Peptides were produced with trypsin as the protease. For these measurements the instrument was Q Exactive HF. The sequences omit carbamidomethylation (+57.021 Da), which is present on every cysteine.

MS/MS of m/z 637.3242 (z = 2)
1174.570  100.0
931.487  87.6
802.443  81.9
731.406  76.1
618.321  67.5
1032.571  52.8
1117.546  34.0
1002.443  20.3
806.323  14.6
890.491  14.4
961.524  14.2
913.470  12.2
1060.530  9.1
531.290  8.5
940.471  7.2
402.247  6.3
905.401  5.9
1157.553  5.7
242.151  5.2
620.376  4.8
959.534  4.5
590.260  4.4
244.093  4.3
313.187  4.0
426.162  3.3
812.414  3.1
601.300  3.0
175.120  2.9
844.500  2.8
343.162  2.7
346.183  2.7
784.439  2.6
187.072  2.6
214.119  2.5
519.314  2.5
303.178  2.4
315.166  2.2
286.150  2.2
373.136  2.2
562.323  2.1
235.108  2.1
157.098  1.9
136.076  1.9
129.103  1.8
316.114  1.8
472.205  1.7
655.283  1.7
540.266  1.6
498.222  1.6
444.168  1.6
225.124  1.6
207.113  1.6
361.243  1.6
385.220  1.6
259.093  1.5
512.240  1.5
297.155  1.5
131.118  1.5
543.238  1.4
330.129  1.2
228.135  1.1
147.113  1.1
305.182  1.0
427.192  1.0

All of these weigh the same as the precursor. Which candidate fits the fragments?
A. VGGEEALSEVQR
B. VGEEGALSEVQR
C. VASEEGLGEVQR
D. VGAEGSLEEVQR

The answer is A.

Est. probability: 99%
Identified fragments:
175.12: y1
303.18: y2
402.25: y3
531.29: y4
618.32: y5
731.41: y6
802.44: y7
931.49: y8
1060.53: y9
1117.55: y10
1174.57: y11
157.10: b2
214.12: b3
343.16: b4
472.21: b5
543.24: b6
286.15: y2-17
385.22: y3-17
601.30: y5-17
784.44: y7-18
913.47: y8-18
1157.55: y11-17
129.10: a2
315.17: a4
187.07: int. GE
228.14: int. VQ
244.09: int. GGE
259.09: int. EE
316.11: int. GEE
330.13: int. EEA
373.14: int. GGEE
Apparently also in the isolation window: LQAAGNVTSATLK (2+), giving y1 147.11, b2 242.15, b3 313.19, y3 361.24, y5 519.31, y9 890.49, y11 1032.57